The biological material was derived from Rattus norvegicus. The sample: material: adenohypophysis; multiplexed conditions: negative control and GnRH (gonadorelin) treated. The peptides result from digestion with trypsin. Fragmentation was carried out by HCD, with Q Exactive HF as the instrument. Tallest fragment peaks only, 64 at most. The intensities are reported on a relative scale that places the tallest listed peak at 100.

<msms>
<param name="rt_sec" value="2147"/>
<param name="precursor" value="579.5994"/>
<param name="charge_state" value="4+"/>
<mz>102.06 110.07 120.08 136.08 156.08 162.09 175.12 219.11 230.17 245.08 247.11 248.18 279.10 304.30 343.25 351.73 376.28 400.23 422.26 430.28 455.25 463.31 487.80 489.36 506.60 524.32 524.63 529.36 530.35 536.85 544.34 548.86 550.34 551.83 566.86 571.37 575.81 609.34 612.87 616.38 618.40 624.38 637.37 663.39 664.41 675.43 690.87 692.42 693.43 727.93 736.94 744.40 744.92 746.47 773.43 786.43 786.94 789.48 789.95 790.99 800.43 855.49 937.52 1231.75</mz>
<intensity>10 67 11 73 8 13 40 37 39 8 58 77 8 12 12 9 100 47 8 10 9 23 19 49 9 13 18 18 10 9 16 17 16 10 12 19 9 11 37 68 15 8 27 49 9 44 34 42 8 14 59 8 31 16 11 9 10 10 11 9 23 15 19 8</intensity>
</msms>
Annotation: 376.28 y1 +K[+229.1629], 489.36 y2 +L, 618.40 y3 +E, 675.43 y4 +G, 746.47 y5 +A, 422.26 y6++ +P, 663.39 y12++, 524.32 b5++, 1231.75 b7 +IA, 616.38 b7++, 736.94 b10++ +PSG, 727.93 b10-H2O++, 102.06 imm E, 120.08 imm F, 230.17 tag ion
Likeliest peptide: [+229.1629]-K[+229.1629]FQQGIAPSGPAGELK[+229.1629]
Probability: 99%
Modified residues: a TMT 6/10/11-plex tag on the N-terminus, a TMT 6/10/11-plex tag on K1 and a TMT 6/10/11-plex tag on K16; Theoretical neutral mass: 2314.3618 Da; Precursor mass error: +2.9 ppm; Source protein: Nucleobindin-2 (Nucb2, Q9JI85); Taxon: Rattus norvegicus; Precursor neutral mass: 2314.368 Da